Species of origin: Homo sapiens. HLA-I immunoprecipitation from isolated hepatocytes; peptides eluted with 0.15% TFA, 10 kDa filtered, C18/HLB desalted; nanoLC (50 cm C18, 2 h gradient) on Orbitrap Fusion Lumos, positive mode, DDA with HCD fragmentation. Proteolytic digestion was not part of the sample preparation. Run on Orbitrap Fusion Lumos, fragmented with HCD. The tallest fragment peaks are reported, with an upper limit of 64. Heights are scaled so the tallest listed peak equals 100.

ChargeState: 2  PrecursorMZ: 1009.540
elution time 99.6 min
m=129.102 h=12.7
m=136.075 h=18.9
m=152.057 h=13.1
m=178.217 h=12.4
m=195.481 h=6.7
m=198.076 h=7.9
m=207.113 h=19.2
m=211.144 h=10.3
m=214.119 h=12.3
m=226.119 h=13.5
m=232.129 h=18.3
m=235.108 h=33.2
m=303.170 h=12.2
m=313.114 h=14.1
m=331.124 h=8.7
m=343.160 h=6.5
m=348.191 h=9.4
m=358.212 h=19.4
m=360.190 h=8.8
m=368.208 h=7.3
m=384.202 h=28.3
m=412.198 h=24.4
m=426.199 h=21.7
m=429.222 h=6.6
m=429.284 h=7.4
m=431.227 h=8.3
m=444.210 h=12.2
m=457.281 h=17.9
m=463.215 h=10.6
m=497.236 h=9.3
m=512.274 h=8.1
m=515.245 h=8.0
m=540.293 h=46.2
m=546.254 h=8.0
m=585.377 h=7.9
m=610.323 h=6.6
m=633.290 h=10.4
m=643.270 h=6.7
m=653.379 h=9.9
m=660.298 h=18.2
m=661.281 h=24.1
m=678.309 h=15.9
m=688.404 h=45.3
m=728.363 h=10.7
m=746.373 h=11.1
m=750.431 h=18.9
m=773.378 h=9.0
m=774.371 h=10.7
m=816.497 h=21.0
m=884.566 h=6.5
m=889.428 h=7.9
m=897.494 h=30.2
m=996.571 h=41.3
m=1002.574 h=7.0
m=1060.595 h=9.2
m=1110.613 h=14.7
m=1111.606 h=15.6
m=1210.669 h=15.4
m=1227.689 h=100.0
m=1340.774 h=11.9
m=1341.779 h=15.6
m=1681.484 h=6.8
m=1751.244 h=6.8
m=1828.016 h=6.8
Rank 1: YALDNTLPAGWKPLFVNV, 0.99
Modified residues: none
Chemical formula: C97H144N22O25
Bonds covered: 9 of 17
Protein: Carbamoyl-phosphate synthase [ammonia], mitochondrial (CPS1, P31327)
Organism: Homo sapiens
Observed mass: 2017.065 Da
Explained peaks:
- 1227.689: y11
- 540.293: internal-PAGWK
- 688.404: y6
- 235.108: b2
- 412.198: internal-PAGW
- 661.281: b6-NH3
- 816.497: y7
- 358.212: internal-PLF
- 207.113: a2
- 136.075: imm(Y)
- 232.129: y2
- 660.298: b6-H2O
- 457.281: internal-PLFV
- 678.309: b6
- 1341.779: y12 isotope
- 1210.669: y11-NH3
- 313.114: internal-DNT-H2O
- 226.119: internal-PAG
- 214.119: y2-H2O
- 444.210: internal-LDNT
- 1340.774: y12
- 774.371: b7-NH3
- 463.215: b4
- 348.191: b3
- 773.378: b7-H2O
- 331.124: internal-DNT
- 1002.574: y8
- 343.160: internal-LDN